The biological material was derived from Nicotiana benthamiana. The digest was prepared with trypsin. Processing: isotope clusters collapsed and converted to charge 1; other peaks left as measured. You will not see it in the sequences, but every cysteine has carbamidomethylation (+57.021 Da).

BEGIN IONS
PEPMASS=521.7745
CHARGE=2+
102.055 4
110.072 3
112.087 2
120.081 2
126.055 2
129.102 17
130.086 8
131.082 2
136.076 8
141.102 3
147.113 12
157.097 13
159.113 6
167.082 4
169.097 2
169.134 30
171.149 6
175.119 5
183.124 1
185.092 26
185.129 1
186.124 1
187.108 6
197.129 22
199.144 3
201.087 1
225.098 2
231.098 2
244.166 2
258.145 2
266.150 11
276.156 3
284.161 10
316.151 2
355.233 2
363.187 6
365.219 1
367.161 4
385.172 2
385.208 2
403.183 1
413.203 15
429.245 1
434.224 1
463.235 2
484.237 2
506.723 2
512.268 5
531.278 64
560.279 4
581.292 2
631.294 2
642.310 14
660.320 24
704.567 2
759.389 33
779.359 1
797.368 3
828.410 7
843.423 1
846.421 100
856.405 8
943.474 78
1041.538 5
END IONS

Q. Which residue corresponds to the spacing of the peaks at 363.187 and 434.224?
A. The difference is 71.037, which corresponds to alanine (A), residue mass 71.037.

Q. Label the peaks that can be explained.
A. 147.11 is y(1), 276.16 is y(2), 363.19 is y(3), 434.22 is y(4), 531.28 is y(5), 660.32 is y(6), 759.39 is y(7), 846.42 is y(8), 943.47 is y(9), 197.13 is b(2), 284.16 is b(3), 512.27 is b(5), 129.10 is y(1)-H2O, 130.09 is y(1)-NH3, 258.15 is y(2)-H2O, 642.31 is y(6)-H2O, 828.41 is y(8)-H2O, 463.24 is y(9)-H2O(2+), 266.15 is b(3)-H2O, 365.22 is b(4)-H2O, 169.13 is a(2), 141.10 is internal PA-CO, 157.10 is internal PS-CO, 159.11 is internal SV-CO, 167.08 is internal PS-H2O, 169.10 is internal PA, 185.09 is internal PS, 187.11 is internal SV, 316.15 is internal SVE, 385.17 is internal EPAS, 413.20 is internal PSVE, 581.29 is internal PSVEPA, 102.06 is E immonium

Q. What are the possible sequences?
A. VPSVEPASEK
Probability correct: 99%

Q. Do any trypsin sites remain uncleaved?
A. Missed sites: 0.

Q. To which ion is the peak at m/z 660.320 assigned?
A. m/z 660.320 is y(6): the last 6 residues (EPASEK), charge 1+.

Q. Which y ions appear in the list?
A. y1, y2, y3, y4, y5, y6, y7, y8 and y9.